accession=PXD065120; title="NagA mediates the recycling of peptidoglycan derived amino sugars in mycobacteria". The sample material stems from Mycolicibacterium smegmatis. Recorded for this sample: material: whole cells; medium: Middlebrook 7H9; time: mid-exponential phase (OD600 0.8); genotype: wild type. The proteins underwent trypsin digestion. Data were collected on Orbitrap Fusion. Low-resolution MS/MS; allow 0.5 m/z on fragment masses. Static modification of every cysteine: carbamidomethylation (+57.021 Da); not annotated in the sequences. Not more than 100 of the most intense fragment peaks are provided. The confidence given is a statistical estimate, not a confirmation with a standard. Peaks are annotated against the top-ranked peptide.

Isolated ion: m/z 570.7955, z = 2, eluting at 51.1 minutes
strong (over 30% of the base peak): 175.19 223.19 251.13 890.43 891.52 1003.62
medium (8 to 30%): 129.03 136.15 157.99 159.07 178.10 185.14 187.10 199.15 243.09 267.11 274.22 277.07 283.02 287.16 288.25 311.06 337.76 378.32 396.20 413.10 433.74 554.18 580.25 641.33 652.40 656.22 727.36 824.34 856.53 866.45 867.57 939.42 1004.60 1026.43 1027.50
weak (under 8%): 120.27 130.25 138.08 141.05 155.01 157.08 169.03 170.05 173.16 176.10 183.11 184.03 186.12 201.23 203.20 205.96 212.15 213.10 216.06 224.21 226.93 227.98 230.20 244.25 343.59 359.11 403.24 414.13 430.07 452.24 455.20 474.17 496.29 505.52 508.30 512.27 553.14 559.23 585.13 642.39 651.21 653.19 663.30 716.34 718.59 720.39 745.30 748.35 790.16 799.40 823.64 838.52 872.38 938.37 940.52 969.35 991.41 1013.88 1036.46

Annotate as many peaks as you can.
y1	175.19
y4	580.25
y5	727.36
y6	890.43
y7	1003.62
b2	251.13
y1-H2O	157.08
y1-NH3	157.99
y2-NH3	287.16
y6-H2O	872.38
b3-H2O	396.20
a2	223.19
imm(Y)	136.15
y6 isotope	891.52
y7 isotope	1004.60

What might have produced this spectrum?
HLYFYLER, very strong

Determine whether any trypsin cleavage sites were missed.
Zero missed sites.

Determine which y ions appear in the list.
y1, y4, y5, y6 and y7.

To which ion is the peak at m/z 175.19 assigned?
Identity of m/z 175.19: y1 - the last residue (R), charge 1+.

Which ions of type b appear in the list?
b2.